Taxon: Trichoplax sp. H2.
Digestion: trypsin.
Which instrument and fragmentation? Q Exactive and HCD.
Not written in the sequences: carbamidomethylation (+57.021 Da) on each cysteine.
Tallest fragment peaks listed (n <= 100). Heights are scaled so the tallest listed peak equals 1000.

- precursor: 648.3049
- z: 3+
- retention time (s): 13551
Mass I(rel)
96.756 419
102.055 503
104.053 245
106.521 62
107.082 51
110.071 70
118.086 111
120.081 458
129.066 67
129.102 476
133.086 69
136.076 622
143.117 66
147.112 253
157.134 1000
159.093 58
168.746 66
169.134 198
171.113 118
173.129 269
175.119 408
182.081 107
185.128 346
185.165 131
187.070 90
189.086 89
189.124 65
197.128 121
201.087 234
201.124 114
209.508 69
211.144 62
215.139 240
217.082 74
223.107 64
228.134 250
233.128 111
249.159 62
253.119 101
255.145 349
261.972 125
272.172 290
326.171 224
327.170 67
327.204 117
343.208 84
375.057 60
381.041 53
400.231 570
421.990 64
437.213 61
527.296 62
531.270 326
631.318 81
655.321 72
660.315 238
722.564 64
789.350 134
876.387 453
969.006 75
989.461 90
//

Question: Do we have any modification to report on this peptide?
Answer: No modifications to list.

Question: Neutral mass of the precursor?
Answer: Result 1941.893 Da; calc: (m/z − 1.00728) × 3.

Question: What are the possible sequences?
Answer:
#1 AIEDAEPVELSEEMGAPR, 0.99

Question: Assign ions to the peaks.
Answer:
ion	m/z
a2	157.134
y4	400.231
immonium E	102.055
y8	876.387
y1	175.119
y2-NH3	255.145
b2	185.128
y5	531.270
y2	272.172
immonium M	104.053
y6	660.315
internal EPV	326.171
y7	789.350
y3	343.208